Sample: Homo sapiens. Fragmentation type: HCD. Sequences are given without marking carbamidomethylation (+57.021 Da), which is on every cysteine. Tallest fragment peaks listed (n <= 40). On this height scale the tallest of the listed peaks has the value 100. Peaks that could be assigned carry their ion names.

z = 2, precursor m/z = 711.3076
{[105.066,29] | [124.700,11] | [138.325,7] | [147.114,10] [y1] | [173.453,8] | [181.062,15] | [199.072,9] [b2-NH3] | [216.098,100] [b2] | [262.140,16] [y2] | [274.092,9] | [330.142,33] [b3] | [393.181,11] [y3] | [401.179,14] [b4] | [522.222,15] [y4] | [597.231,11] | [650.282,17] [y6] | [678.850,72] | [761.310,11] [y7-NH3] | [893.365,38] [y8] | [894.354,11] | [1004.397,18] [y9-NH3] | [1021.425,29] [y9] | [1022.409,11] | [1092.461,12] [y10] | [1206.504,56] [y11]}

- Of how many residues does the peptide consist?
  Number of residues: 13.

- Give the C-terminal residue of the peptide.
  It is lysine (K).

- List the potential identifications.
  SQNAQDQGAEMDK (almost certain, 99%)

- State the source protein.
  Perilipin-2 (PLIN2, Q99541), residues 412 to 424.

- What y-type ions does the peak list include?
  y1, y2, y3, y4, y6, y8, y9, y10 and y11.

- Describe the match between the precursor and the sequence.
  Against the calculated m/z of 711.3017, the error is +8.3 ppm.

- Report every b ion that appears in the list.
  b2, b3 and b4.